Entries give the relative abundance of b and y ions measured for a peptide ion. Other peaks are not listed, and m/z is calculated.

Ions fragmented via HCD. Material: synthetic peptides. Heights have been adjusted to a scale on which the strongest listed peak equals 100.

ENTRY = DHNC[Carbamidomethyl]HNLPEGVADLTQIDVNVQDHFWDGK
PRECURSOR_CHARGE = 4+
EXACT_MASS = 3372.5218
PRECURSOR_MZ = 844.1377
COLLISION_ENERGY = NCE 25
	147.113(2) = y_1
	204.134(21) = y_2
	253.093(14) = b_2
	319.161(6) = y_3
	332.616(1) = b_5++
	367.136(2) = b_3
	389.638(43) = b_6++
	395.188(4) = y_6++
	446.180(85) = b_7++
	494.706(10) = b_8++
	505.241(6) = y_4
	516.730(2) = y_8++
	524.900(1) = b_14+++
	527.167(2) = b_4
	558.583(1) = b_15+++
	559.228(23) = b_9++
	566.265(3) = y_9++
	587.738(39) = b_10++
	601.288(3) = y_15+++
	623.286(22) = y_10++
	637.273(57) = b_11++
	638.964(1) = b_17+++
	652.309(5) = y_5
	664.226(5) = b_5
	672.791(34) = b_12++
	677.306(2) = b_18+++
	710.329(1) = b_19+++
	730.305(43) = b_13++
	778.269(10) = b_6
	786.847(31) = b_14++
	789.368(6) = y_6
	828.399(100) = y_22+++
	837.370(15) = b_15++
	850.905(20) = y_14++
	866.094(6) = y_23+++
	891.353(69) = b_7
	901.429(47) = y_15++
	904.395(4) = y_7
	908.081(1) = b_24+++
	949.795(2) = y_25+++
	957.103(1) = b_25+++
	957.971(18) = y_16++
	1015.484(35) = y_17++
	1032.453(7) = y_8
	1041.153(4) = y_27+++
	1051.003(42) = y_18++
	1057.472(3) = b_27+++
	1064.990(3) = b_19++
	1100.537(6) = y_19++
	1117.448(2) = b_9
	1122.011(2) = b_20++
	1129.048(17) = y_20++
	1131.522(3) = y_9
	1174.469(2) = b_10
	1193.569(6) = y_21++
	1242.095(43) = y_22++
	1245.565(5) = y_10
	1273.538(2) = b_11
	1298.638(2) = y_23++
	1344.633(2) = y_11
	1459.660(6) = y_12
	1572.744(3) = y_13
	1700.803(1) = y_14

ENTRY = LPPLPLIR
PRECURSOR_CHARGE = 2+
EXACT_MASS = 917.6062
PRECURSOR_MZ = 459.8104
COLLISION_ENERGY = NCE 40
	175.119(14) = y_1
	211.144(24) = b_2
	249.674(4) = y_4++
	288.203(3) = y_2
	308.197(7) = b_3
	354.742(5) = y_6++
	401.287(1) = y_3
	403.268(18) = y_7++
	421.281(4) = b_4
	498.340(39) = y_4
	611.424(9) = y_5
	708.477(100) = y_6
	805.529(4) = y_7

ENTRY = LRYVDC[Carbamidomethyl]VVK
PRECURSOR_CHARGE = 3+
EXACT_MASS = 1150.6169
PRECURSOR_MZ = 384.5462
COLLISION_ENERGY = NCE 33
	147.113(100) = y_1
	173.128(8) = y_3++
	217.132(7) = b_3++
	246.181(59) = y_2
	270.192(65) = b_2
	345.250(13) = y_3
	433.256(45) = b_3
	503.263(46) = b_8++
	505.280(24) = y_4
	519.774(5) = y_8++
	532.324(21) = b_4
	620.307(22) = y_5
	647.351(39) = b_5
	807.382(8) = b_6

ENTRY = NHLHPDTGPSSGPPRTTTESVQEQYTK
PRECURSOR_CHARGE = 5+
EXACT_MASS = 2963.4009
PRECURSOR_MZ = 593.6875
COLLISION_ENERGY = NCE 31
	147.113(29) = y_1
	248.160(25) = y_2
	252.109(22) = b_2
	270.145(5) = y_4++
	357.670(10) = b_6++
	365.193(19) = b_3
	398.695(10) = y_6++
	411.224(23) = y_3
	436.704(34) = b_8++
	448.230(5) = y_7++
	485.230(21) = b_9++
	502.252(48) = b_4
	528.747(28) = b_10++
	539.282(20) = y_4
	572.263(22) = b_11++
	584.952(15) = b_17+++
	588.964(7) = y_15+++
	600.773(34) = b_12++
	618.634(17) = b_18+++
	661.649(26) = b_19+++
	668.325(63) = y_5
	690.659(14) = b_20+++
	698.343(15) = y_19+++
	714.332(9) = b_6
	789.375(9) = y_22+++
	796.384(100) = y_6
	815.379(8) = b_7
	872.401(23) = b_8
	927.448(19) = b_18++
	991.969(28) = b_19++
	1035.485(11) = b_20++

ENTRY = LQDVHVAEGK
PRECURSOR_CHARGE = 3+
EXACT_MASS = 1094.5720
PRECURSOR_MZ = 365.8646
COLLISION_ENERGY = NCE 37
	147.113(30) = y_1
	204.134(100) = y_2
	242.150(6) = b_2
	297.156(4) = b_5++
	320.674(23) = y_6++
	333.177(19) = y_3
	357.177(8) = b_3
	370.208(2) = y_7++
	404.214(52) = y_4
	427.722(1) = y_8++
	456.245(1) = b_4
	503.282(30) = y_5
	593.304(1) = b_5
	640.341(11) = y_6
	739.410(2) = y_7
	854.437(1) = y_8

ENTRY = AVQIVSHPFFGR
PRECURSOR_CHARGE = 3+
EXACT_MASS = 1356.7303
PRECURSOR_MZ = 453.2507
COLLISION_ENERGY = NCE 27
	171.113(39) = b_2
	175.119(3) = y_1
	232.140(4) = y_2
	299.171(21) = b_3
	312.169(28) = y_5++
	379.209(7) = y_3
	380.698(21) = y_6++
	412.255(2) = b_4
	424.214(37) = y_7++
	473.748(55) = y_8++
	511.324(1) = b_5
	526.277(8) = y_4
	530.290(64) = y_9++
	594.320(40) = y_10++
	623.330(100) = y_5
	643.854(2) = y_11++
	760.389(11) = y_6
	847.421(22) = y_7
	946.489(17) = y_8
	1059.573(1) = y_9

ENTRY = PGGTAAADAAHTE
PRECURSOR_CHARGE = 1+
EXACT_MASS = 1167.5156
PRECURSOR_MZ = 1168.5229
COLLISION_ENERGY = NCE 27
	313.151(5) = b_4
	384.188(7) = b_5
	386.167(21) = y_3
	455.225(10) = b_6
	457.204(8) = y_4
	526.262(14) = b_7
	528.241(35) = y_5
	641.289(43) = b_8
	643.268(24) = y_6
	712.326(29) = b_9
	714.305(17) = y_7
	783.363(52) = b_10
	785.342(16) = y_8
	856.380(9) = y_9
	920.422(100) = b_11
	957.427(4) = y_10
	1014.449(12) = y_11
	1021.470(52) = b_12
	1071.470(8) = y_12

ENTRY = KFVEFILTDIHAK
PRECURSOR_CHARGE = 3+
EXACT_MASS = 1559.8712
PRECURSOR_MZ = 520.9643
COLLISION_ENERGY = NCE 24
	147.113(4) = y_1
	218.150(4) = y_2
	234.650(2) = y_4++
	276.171(1) = b_2
	292.164(2) = y_5++
	326.179(1) = b_5++
	342.687(22) = y_6++
	355.209(6) = y_3
	375.239(2) = b_3
	382.721(4) = b_6++
	399.229(27) = y_7++
	439.263(4) = b_7++
	455.771(3) = y_8++
	468.293(13) = y_4
	489.787(3) = b_8++
	504.282(9) = b_4
	529.306(2) = y_9++
	583.320(32) = y_5
	593.827(1) = y_10++
	643.361(3) = y_11++
	651.350(76) = b_5
	672.372(4) = b_11++
	684.367(100) = y_6
	707.890(4) = b_12++
	716.895(10) = y_12++
	764.434(76) = b_6
	797.452(61) = y_7
	877.518(14) = b_7
	910.536(4) = y_8
	1057.604(1) = y_9
	1093.593(2) = b_9
	1186.647(2) = y_10

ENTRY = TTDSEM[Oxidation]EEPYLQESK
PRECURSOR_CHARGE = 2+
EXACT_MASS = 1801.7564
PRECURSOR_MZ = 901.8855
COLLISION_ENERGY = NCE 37
	147.113(19) = y_1
	203.103(21) = b_2
	234.145(35) = y_2
	318.130(10) = b_3
	363.187(28) = y_3
	405.162(5) = b_4
	491.246(38) = y_4
	604.330(39) = y_5
	767.393(15) = y_6
	864.446(100) = y_7
	993.489(12) = y_8
	1122.531(7) = y_9